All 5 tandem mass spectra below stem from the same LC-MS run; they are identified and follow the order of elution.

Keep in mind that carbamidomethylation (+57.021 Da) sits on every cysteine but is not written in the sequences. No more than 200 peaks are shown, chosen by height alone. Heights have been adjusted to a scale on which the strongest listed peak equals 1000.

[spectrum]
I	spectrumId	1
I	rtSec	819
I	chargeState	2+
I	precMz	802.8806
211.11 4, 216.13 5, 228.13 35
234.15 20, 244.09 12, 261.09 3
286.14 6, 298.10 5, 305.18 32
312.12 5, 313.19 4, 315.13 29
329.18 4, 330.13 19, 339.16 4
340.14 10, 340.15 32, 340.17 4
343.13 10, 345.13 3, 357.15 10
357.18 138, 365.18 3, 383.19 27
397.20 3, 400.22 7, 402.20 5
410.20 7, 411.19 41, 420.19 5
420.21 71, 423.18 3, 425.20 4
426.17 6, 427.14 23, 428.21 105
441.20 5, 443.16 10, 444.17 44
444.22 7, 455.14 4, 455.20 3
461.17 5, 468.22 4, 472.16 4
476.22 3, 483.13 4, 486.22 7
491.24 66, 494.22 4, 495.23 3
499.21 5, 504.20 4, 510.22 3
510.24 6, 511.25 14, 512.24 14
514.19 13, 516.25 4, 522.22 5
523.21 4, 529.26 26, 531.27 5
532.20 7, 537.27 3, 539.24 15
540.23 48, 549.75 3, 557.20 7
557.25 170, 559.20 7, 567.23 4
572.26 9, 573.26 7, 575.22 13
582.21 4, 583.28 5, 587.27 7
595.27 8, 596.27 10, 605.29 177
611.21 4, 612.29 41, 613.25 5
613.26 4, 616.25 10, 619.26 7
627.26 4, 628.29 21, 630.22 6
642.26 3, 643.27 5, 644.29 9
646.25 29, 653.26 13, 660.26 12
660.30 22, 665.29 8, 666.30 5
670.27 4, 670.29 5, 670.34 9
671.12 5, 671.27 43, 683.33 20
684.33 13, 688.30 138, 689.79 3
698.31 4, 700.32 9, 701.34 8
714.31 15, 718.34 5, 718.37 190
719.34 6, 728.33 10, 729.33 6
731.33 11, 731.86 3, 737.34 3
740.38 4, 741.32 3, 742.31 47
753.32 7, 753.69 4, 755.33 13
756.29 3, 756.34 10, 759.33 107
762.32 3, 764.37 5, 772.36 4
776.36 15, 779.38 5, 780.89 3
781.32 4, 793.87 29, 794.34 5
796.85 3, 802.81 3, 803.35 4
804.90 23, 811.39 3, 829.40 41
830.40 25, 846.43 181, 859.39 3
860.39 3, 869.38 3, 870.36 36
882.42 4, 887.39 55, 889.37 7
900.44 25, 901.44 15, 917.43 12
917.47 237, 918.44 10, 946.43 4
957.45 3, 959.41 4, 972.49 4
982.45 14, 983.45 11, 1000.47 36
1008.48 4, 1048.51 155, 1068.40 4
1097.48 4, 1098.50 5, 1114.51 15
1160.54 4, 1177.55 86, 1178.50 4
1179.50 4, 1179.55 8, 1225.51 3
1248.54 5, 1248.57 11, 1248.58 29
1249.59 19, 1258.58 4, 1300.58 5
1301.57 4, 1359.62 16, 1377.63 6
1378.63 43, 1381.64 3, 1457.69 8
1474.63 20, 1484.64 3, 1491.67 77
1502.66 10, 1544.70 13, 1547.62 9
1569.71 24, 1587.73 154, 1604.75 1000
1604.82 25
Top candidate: LNEAEMAQLNADASK (0.99)
Monoisotopic mass: 1603.7512 Da
Matched intensity: 76%
Observed mass: 1603.747 Da
Peak labels:
234.15: y2
305.18: y3
420.21: y4
491.24: y5
605.29: y6
718.37: y7
846.43: y8
917.47: y9
1048.51: y10
1177.55: y11
1248.58: y12
1377.63: y13
1491.67: y14
228.13: b2
357.18: b3
428.21: b4
557.25: b5
688.30: b6
759.33: b7
887.39: b8
1000.47: b9
1114.51: b10
1300.58: b12
216.13: y2-H2O
402.20: y4-H2O
587.27: y6-H2O
701.34: y7-NH3
829.40: y8-NH3
900.44: y9-NH3
1359.62: y13-H2O
1474.63: y14-NH3
737.34: y14-H2O^2
340.15: b3-NH3
410.20: b4-H2O
411.19: b4-NH3
539.24: b5-H2O
540.23: b5-NH3
670.29: b6-H2O
671.27: b6-NH3
741.32: b7-H2O
742.31: b7-NH3
869.38: b8-H2O
870.36: b8-NH3
1097.48: b10-NH3
329.18: a3
400.22: a4
529.26: a5
660.30: a6
731.33: a7
859.39: a8
972.49: a9
793.87: precursor-H2O^2
1604.75: precursor
244.09: int NE
315.13: int NEA
444.17: int NEAE
461.17: int EAEM
830.40: y8-NH3+i
860.39: a8+i
901.44: y9-NH3+i
1249.59: y12+i

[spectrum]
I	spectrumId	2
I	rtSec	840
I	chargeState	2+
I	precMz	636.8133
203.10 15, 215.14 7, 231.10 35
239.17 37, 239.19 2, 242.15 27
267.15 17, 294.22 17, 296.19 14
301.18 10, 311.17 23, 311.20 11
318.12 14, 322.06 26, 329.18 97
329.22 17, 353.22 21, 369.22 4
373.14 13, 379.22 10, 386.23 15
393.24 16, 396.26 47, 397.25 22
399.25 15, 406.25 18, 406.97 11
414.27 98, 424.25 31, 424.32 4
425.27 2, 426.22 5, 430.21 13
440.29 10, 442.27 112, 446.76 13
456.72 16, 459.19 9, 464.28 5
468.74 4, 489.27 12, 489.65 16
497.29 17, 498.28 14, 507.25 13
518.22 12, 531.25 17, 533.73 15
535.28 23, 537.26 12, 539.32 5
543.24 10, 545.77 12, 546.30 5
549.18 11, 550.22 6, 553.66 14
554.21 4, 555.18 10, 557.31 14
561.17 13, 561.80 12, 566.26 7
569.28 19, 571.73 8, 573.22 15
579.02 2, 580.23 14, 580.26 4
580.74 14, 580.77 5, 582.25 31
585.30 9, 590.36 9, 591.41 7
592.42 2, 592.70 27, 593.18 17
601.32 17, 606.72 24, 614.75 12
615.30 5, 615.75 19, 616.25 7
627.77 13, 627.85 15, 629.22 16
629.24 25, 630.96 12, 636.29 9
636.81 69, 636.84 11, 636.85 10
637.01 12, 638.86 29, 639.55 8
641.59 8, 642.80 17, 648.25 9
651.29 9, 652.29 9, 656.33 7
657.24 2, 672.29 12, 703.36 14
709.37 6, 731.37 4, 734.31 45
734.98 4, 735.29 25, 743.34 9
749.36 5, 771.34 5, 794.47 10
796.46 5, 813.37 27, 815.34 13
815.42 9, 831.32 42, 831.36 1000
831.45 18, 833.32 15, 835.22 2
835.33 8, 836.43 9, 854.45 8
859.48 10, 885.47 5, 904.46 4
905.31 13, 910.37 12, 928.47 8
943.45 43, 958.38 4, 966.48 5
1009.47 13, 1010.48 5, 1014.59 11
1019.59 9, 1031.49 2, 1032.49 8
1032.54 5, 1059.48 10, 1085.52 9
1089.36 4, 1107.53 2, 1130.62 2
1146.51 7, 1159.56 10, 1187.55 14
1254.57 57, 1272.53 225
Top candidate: IGASLPPSMEDR (0.90)
Monoisotopic mass: 1271.6180 Da
Matched intensity: 44%
From protein: Non-specific serine/threonine protein kinase (Amuc_1769, B2UMN1)
Protein positions: 431-442
Observed mass: 1271.612 Da
Peak labels:
550.22: y4
734.31: y6
831.36: y7
1031.49: y9
1159.56: y11
242.15: b3
329.18: b4
442.27: b5
539.32: b6
854.45: b9
543.24: y10-NH3^2
311.17: b4-H2O
424.25: b5-H2O
836.43: b9-H2O
301.18: a4
414.27: a5
636.81: precursor^2

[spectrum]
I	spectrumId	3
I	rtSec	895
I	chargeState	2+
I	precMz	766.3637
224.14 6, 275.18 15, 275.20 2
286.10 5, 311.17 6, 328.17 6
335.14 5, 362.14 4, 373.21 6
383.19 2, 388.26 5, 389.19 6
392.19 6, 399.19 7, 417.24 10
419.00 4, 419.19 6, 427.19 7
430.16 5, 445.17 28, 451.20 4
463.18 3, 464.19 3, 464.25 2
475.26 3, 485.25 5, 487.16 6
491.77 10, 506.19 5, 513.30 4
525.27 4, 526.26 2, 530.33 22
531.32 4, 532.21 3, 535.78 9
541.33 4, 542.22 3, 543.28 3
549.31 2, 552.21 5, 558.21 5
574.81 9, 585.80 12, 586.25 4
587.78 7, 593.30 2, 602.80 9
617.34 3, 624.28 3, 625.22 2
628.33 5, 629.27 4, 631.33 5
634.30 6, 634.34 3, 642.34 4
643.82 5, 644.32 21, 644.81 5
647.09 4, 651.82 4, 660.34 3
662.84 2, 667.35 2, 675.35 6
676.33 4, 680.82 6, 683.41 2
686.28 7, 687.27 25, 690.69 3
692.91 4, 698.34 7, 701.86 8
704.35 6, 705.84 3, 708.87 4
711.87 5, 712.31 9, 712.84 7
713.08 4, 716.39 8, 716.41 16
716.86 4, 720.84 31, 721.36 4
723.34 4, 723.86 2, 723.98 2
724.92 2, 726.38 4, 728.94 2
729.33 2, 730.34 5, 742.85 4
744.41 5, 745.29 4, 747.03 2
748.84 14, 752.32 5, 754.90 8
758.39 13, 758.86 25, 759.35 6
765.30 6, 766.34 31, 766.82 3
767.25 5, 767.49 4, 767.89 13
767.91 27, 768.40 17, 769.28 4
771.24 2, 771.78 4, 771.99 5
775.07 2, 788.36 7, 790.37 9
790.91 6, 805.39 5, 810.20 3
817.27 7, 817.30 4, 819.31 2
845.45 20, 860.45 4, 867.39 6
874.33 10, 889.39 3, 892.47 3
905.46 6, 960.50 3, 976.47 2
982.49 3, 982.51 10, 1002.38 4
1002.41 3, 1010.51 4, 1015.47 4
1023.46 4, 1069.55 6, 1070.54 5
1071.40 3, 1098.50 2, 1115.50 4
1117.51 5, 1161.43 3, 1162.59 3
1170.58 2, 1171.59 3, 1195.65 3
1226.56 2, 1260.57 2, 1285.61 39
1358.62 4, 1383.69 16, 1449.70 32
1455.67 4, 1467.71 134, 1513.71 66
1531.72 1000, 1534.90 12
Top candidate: M[+15.9949]VDTSHEWIIER (0.90)
Monoisotopic mass: 1530.7137 Da
Matched intensity: 54%
From protein: Beta-ketoacyl-[acyl-carrier-protein] synthase III (fabH, B2UPJ0)
Protein positions: 36-47
Observed mass: 1530.713 Da
Peak labels:
417.24: y3
530.33: y4
716.41: y5
845.45: y6
982.51: y7
1069.55: y8
1170.58: y9
585.80: y9^2
1285.61: y10
362.14: b3
463.18: b4
687.27: b6
513.30: y4-NH3
634.30: y10-H2O^2
445.17: b4-H2O
532.21: b5-H2O
335.14: b6-H2O^2
752.32: b7-CH4SO
1531.72: precursor
1070.54: y8+i
1171.59: y9+i

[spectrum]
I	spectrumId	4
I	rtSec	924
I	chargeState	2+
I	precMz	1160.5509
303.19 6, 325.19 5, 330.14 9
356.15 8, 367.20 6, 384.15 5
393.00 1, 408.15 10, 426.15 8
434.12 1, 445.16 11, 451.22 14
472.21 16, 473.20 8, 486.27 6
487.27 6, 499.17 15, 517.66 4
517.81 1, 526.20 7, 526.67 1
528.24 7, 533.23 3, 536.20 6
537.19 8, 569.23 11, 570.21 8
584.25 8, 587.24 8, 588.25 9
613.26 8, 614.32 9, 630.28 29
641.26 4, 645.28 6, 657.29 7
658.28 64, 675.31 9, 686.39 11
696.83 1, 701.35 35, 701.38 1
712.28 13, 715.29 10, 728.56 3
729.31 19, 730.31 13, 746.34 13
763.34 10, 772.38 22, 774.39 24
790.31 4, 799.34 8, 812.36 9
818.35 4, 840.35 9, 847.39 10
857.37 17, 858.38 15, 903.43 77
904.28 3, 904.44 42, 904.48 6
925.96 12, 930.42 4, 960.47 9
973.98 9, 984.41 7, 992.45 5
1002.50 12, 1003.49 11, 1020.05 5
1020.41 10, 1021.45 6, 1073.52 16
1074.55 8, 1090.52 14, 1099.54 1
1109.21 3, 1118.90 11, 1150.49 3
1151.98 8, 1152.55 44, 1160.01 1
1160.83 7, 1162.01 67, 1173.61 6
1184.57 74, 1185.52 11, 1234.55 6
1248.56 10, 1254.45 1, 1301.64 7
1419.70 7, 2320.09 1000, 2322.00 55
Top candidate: AADSGNAAAQYQVAVMASQGAGGPK (0.90)
Monoisotopic mass: 2319.0914 Da
Matched intensity: 65%
From protein: Sel1 domain protein repeat-containing protein (Amuc_0241, B2UMD5)
Protein positions: 131-155
Observed mass: 2319.087 Da
Peak labels:
486.27: y6
614.32: y7
701.35: y8
772.38: y9
903.43: y10
1002.50: y11
1073.52: y12
587.24: b7
658.28: b8
729.31: b9
857.37: b10
384.15: b5-H2O
499.17: b6-NH3
569.23: b7-H2O
570.21: b7-NH3
641.26: b8-NH3
712.28: b9-NH3
840.35: b10-NH3
2320.09: precursor
730.31: b9+i
858.38: b10+i
904.44: y10+i

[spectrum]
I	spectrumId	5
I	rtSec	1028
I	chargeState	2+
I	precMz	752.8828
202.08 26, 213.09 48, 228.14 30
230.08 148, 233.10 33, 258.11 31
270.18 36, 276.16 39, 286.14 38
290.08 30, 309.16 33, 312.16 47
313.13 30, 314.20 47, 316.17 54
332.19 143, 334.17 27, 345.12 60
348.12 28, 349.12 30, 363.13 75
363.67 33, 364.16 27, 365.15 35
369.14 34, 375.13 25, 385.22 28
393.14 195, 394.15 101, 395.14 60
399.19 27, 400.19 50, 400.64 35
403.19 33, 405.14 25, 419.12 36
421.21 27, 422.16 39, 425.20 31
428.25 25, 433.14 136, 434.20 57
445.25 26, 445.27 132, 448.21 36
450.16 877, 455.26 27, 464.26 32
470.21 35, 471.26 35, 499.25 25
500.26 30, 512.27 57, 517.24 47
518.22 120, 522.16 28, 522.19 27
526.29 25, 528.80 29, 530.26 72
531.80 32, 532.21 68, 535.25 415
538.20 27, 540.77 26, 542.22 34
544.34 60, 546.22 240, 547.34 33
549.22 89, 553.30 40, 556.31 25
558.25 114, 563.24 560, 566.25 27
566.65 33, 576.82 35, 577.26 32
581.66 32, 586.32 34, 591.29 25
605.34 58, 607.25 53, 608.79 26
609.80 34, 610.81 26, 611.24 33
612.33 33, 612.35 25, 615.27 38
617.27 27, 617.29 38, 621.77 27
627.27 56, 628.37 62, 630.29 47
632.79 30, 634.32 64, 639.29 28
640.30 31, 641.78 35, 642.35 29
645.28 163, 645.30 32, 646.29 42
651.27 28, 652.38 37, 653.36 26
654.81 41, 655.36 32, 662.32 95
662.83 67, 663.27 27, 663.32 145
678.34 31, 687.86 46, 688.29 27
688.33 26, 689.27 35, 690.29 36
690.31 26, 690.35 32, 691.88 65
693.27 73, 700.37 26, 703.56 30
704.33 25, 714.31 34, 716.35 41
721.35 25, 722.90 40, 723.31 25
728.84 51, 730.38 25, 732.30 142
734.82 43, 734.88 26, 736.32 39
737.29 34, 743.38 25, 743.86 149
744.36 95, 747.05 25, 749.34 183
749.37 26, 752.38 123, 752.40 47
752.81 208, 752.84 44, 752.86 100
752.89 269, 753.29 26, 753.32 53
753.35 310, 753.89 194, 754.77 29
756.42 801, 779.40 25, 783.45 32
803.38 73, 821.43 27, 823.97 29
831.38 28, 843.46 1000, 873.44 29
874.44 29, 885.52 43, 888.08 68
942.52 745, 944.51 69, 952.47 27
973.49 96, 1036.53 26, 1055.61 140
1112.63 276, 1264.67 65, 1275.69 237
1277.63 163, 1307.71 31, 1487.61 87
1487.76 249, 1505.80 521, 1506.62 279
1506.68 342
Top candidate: DNYGIVSPDVIQGK (0.99)
Monoisotopic mass: 1503.7569 Da
Matched intensity: 45%
From protein: YD repeat protein (Amuc_1143, B2UR84)
Protein positions: 1835-1848
Observed mass: 1503.751 Da
Peak labels:
332.19: y3
445.27: y4
544.34: y5
756.42: y7
843.46: y8
942.52: y9
1055.61: y10
1112.63: y11
1275.69: y12
230.08: b2
393.14: b3
450.16: b4
563.24: b5
662.32: b6
749.34: b7
428.25: y4-NH3
642.35: y6-NH3
375.13: b3-H2O
433.14: b4-NH3
546.22: b5-NH3
645.28: b6-NH3
202.08: a2
365.15: a3
422.16: a4
535.25: a5
634.32: a6
721.35: a7
752.89: precursor^2
270.18: int GIV
399.19: int VSPD

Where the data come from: The origin of the sample is Akkermansia muciniphila ATCC BAA-835. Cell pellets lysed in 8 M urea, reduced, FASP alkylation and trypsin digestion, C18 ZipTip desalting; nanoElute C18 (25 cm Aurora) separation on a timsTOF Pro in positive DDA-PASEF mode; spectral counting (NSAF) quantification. Proteins were cut into peptides with trypsin. Acquired on timsTOF Pro.